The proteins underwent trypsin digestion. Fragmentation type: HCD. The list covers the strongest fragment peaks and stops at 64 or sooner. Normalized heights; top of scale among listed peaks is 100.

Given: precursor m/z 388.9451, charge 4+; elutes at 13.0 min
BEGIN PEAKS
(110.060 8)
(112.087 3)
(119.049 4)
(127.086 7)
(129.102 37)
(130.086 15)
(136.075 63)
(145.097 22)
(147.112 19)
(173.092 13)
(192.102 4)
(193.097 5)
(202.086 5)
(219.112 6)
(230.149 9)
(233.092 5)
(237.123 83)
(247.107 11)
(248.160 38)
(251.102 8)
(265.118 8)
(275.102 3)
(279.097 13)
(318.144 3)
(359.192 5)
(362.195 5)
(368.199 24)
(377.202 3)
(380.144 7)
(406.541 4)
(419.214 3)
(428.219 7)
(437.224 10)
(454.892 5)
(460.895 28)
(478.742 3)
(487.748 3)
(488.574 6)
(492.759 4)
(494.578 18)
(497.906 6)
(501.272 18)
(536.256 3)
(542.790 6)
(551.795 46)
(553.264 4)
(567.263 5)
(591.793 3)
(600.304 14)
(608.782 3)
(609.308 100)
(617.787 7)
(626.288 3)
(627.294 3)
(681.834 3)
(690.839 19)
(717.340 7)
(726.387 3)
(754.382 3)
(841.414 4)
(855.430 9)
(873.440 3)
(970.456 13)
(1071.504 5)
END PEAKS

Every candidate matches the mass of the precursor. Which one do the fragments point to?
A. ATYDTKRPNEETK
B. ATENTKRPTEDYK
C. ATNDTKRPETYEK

The answer is ATYDTKRPNEETK, option A. The number of matched b and y ions is 15 for A, 5 for B and 5 for C.

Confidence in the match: 0.99
Peak identities: 112.09 [Imm-R-NH3] | 129.10 [y1-H2O] | 130.09 [y1-NH3] | 136.08 [Imm-Y] | 145.10 [a2] | 147.11 [y1] | 173.09 [b2] | 230.15 [y2-H2O] | 237.12 [internal TY-CO] | 247.11 [internal TY-H2O] | 248.16 [y2] | 251.10 [internal YD-CO] | 265.12 [internal TY] | 279.10 [internal YD] | 318.14 [b3-H2O] | 359.19 [y3-H2O] | 368.20 [y9^3] | 377.20 [y3] | 380.14 [internal TYD] | 406.54 [y10^3] | 428.22 [y7-H2O^2] | 437.22 [y7^2] | 460.90 [y11^3] | 492.76 [y8-NH3^2] | 494.58 [y12^3] | 501.27 [y8^2] | 542.79 [y9-H2O^2] | 551.80 [y9^2] | 600.30 [y10-H2O^2] | 609.31 [y10^2] | 681.83 [y11-H2O^2] | 690.84 [y11^2] | 717.34 [y6] | 855.43 [y7-H2O] | 873.44 [y7]